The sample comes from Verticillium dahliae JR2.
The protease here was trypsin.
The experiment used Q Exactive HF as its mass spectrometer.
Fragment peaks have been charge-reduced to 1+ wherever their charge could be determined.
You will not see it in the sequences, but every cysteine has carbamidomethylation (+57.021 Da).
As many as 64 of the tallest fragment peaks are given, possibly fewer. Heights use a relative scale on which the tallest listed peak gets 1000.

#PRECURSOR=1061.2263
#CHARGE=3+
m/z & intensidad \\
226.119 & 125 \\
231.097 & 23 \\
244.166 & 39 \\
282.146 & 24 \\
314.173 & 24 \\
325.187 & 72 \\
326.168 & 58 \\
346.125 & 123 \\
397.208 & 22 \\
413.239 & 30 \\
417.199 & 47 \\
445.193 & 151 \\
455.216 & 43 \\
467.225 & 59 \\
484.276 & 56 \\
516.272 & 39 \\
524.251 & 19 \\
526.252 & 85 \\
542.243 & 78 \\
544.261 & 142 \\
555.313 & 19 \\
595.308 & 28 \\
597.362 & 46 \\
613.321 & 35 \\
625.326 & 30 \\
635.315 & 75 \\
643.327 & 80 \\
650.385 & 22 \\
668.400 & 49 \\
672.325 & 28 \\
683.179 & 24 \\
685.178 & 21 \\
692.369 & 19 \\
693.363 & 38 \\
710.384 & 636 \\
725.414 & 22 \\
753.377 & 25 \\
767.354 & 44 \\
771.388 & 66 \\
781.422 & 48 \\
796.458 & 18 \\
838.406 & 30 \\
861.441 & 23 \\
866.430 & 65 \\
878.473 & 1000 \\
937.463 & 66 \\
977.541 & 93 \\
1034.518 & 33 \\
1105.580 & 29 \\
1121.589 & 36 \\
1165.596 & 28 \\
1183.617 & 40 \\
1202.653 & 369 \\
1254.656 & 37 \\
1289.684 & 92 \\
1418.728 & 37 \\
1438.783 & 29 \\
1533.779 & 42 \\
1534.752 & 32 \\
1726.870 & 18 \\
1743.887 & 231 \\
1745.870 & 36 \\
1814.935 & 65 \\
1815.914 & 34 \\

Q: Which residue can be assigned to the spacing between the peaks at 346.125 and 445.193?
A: For a gap of 99.068, the match is valine (V), with residue mass 99.068.

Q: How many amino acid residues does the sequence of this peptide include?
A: The peptide has 31 residues.

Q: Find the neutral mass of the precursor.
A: 3180.657 Da; that is (m/z − 1.00728) times 3.

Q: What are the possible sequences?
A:
#1 TEDVVVQPTTIAIAPIDESPQVPAPPSNAPK, very high

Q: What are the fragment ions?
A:
y2+ 244.166
y5+ 516.272
y7+ 710.384
y8+ 781.422
y9+ 878.473
y10+ 977.541
y12+ 1202.653
y13+ 1289.684
y14+ 1418.728
y17+ 1743.887
y18+ 1814.935
b2+ 231.097
b3+ 346.125
b4+ 445.193
b5+ 544.261
b6+ 643.327
b7+ 771.388
b11+ 1183.617
b12+ 1254.656
b14+ 1438.783
y7-H2O+ 692.369
y7-NH3+ 693.363
y9-NH3+ 861.441
y17-NH3+ 1726.870
b5-H2O+ 526.252
b7-H2O+ 753.377
a4+ 417.199
int QP 226.119
int PPS 282.146
int DVV 314.173
int VQP 325.187
int PID 326.168
int APID 397.208
int DVVV 413.239
int PIDE 455.216
int PPSNA 467.225
int PTTIA 484.276
int PIDES 542.243
int PTTIAI 597.362

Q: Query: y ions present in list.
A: y2, y5, y7, y8, y9, y10, y12, y13, y14, y17 and y18.